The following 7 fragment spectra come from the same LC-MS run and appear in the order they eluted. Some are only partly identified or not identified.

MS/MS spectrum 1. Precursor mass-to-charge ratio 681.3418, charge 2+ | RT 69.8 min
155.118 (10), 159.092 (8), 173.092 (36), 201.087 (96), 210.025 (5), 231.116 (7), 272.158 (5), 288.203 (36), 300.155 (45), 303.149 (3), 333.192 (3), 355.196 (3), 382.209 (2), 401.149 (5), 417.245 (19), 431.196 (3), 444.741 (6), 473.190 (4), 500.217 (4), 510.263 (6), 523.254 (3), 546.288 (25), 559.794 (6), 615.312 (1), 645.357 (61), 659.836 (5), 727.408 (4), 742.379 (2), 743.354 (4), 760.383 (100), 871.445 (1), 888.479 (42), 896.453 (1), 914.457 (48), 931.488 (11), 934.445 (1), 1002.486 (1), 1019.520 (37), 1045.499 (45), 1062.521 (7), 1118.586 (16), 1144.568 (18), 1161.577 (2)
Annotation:
288.203,y2+
417.245,y3+
546.288,y4+
645.357,y5+
760.383,y6+
888.479,y7+
444.741,y7++
1019.520,y8+
510.263,y8++
1118.586,y9+
559.794,y9++
742.379,y6-H2O+
743.354,y6-NH3+
871.445,y7-NH3+
1002.486,y8-NH3+
615.312,y10-H2O++
231.116,internal VM
473.190,internal DVEE
Candidate peptides: {"(carb)-AEVMKDVEELR": "90%"}

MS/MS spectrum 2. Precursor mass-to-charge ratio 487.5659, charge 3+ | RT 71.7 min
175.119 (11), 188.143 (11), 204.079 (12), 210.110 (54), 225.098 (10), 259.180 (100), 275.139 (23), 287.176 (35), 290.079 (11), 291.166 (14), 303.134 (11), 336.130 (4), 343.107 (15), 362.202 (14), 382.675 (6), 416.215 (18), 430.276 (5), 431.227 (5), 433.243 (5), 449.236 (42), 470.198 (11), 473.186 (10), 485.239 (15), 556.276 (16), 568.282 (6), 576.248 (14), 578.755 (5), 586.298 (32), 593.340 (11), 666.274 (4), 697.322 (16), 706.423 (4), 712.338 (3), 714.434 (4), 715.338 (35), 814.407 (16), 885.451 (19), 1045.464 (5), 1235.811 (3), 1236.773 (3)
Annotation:
291.166,y3+
362.202,y4+
449.236,y5+
586.298,y6+
715.338,y7+
814.407,y8+
885.451,y9+
1045.464,y10+
287.176,b2+
416.215,b3+
576.248,b4+
431.227,y5-H2O+
568.282,y6-H2O+
697.322,y7-H2O+
578.755,y11-H2O++
259.180,a2+
225.098,internal HS
290.079,internal EC(cam)
Candidate peptides: {"(+26)-IFEC(cam)AVEHSAGSK": "85%"}

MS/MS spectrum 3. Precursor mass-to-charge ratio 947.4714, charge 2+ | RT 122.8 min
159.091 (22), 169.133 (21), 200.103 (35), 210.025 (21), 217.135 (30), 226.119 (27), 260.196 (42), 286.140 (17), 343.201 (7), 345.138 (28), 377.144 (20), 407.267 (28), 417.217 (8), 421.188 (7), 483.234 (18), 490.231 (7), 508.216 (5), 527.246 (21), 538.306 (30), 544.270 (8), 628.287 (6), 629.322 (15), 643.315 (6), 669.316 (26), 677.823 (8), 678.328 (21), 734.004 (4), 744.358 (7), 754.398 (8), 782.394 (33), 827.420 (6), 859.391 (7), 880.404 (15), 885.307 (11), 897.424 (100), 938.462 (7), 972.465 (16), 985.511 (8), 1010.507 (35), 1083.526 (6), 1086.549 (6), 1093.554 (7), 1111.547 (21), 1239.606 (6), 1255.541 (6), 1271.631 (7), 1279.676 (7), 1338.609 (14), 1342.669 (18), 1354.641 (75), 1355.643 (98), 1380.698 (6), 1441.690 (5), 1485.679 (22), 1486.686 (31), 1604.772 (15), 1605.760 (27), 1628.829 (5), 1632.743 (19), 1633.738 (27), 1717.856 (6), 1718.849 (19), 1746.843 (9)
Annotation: nothing assigned
Candidate peptides: unassigned

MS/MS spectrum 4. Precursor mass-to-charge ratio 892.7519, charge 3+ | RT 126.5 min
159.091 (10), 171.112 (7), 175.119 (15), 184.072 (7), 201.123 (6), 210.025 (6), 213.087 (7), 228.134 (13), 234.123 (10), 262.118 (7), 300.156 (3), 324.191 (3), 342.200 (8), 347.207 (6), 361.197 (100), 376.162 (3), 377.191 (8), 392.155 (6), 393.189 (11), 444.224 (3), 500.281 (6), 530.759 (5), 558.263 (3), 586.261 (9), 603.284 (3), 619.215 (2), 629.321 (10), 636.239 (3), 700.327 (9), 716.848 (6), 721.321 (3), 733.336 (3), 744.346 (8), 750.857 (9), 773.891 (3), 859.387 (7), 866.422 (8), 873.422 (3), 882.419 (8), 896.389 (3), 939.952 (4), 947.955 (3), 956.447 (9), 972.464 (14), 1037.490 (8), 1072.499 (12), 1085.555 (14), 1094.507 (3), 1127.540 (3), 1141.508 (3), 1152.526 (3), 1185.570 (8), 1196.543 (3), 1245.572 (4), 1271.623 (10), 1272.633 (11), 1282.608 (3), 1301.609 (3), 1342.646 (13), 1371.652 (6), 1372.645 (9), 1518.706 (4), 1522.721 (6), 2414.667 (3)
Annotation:
175.119,y1+
361.197,y2+
530.759,y8++
716.848,y12++
882.419,y14++
1037.490,y16++
1094.507,y17++
171.112,b2+
228.134,b3+
603.284,b6+
1301.609,b11+
1072.499,b18++
873.422,y14-H2O++
586.261,b6-NH3+
896.389,b8-NH3+
201.123,internal LS
234.123,internal FN-CO
262.118,internal FN
300.156,internal LEG
376.162,internal FNN
392.155,internal NNY
159.091,imm W
Candidate peptides: {"IGGFNNYFW(diox)IGLSDRELEGDWR": "80%"}

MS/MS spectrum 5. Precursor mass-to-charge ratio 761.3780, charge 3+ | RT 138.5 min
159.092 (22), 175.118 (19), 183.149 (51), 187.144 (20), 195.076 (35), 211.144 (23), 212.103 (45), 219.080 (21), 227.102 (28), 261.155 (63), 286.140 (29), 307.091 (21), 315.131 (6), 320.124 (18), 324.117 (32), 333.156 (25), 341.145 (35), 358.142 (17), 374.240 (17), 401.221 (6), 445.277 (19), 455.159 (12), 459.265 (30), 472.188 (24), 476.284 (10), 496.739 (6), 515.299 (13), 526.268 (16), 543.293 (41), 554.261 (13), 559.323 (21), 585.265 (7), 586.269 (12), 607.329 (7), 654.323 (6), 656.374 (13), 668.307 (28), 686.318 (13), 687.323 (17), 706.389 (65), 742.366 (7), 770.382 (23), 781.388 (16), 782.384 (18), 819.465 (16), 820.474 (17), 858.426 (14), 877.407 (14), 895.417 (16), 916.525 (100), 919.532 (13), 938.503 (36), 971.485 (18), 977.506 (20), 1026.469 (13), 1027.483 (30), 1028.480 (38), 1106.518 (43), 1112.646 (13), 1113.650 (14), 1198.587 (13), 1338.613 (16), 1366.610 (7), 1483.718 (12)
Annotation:
261.155,y2+
374.240,y3+
445.277,y4+
559.323,y5+
706.389,y6+
819.465,y7+
916.525,y8+
1198.587,y10+
1483.718,y13+
742.366,y13++
971.485,y17++
212.103,b2+
341.145,b3+
472.188,b4+
585.265,b5+
686.318,b6+
1366.610,b12+
195.076,b2-NH3+
324.117,b3-NH3+
455.159,b4-NH3+
668.307,b6-H2O+
781.388,b7-H2O+
782.384,b7-NH3+
183.149,internal PI-CO
211.144,internal PI
227.102,internal PE
286.140,internal GID
333.156,internal FNA
358.142,internal PEM
459.265,internal MITI
543.293,internal PIFNA
656.374,internal PIFNAI
Candidate peptides: {"NPEMITIGIDMEPIFNAINK and a sodium ion in place of a proton (+21.982 Da), position not fixed by the fragments": "90%"}

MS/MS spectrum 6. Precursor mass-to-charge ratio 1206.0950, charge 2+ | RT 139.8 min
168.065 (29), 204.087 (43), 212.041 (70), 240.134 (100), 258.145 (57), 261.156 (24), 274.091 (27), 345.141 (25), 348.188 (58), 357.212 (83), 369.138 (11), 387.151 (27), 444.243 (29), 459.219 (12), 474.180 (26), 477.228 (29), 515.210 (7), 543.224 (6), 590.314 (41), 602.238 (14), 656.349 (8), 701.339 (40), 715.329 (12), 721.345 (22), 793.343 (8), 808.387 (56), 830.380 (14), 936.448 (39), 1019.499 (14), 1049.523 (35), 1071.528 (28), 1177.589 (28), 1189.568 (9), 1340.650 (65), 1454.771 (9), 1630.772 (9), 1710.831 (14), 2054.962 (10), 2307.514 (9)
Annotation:
261.156,y2+
348.188,y3+
477.228,y4+
590.314,y5+
721.345,y6+
808.387,y7+
936.448,y8+
1049.523,y9+
1177.589,y10+
1340.650,y11+
1710.831,y14+
2054.962,y17+
258.145,b2+
357.212,b3+
444.243,b4+
701.339,b6+
830.380,b7+
1071.528,b9+
459.219,y4-H2O+
240.134,b2-H2O+
345.141,internal SQE
369.138,internal QEE-H2O
387.151,internal QEE
474.180,internal SQEE
515.210,internal QEEQ
Candidate peptides: {"(carb)-TIVSQEEQIYQLQSMLESNK": "90%"}

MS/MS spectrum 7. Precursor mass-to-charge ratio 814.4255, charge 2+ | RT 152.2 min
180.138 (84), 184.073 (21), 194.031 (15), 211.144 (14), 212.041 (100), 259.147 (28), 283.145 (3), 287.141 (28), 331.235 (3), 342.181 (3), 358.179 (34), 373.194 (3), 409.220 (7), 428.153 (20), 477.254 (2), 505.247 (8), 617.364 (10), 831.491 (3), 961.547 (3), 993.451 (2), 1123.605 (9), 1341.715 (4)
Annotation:
331.235,y3+
617.364,y6+
831.491,y8+
1123.605,y10+
1341.715,y12+
287.141,b2+
358.179,b3+
505.247,b4+
259.147,a2+
477.254,a4+
Candidate peptides: {"(ac)-LMAFYETISQAIKA": "35%"}

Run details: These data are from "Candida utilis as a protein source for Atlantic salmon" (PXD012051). The origin of the sample is Salmo salar. Experimental condition: material: blood plasma. Proteolysis was carried out with trypsin. Spectra were acquired on Q Exactive.